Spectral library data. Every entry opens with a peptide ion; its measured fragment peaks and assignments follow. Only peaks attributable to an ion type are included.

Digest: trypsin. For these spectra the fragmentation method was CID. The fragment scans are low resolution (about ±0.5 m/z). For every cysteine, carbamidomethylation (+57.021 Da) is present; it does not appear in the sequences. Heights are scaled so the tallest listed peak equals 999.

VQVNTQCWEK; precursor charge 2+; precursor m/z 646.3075
mz: 211.14, int: 54 "b2-17"
mz: 228.16, int: 197 "b2"
mz: 276.27, int: 22 "y2"
mz: 327.31, int: 97 "b3"
mz: 441.39, int: 36 "b4"
mz: 462.34, int: 99 "y3"
mz: 483.34, int: 25 "y7^2+"
mz: 670.43, int: 29 "b6"
mz: 733.40, int: 45 "y5-17"
mz: 750.41, int: 157 "y5"
mz: 751.35, int: 25 "y5 M+1"
mz: 830.53, int: 29 "b7"
mz: 851.42, int: 228 "y6"
mz: 852.47, int: 57 "y6 M+1"
mz: 947.50, int: 83 "y7-18"
mz: 948.48, int: 88 "y7-17"
mz: 965.47, int: 548 "y7"
mz: 966.51, int: 163 "y7 M+1"
mz: 1016.47, int: 28 "b8"
mz: 1046.51, int: 97 "y8-18"
mz: 1047.49, int: 131 "y8-17"
mz: 1048.46, int: 52 "y8-17 M+1"
mz: 1064.51, int: 999 "y8"
mz: 1065.54, int: 280 "y8 M+1"
mz: 1145.47, int: 42 "b9"
mz: 1146.44, int: 26 "b9 M+1"
Conf.: 99%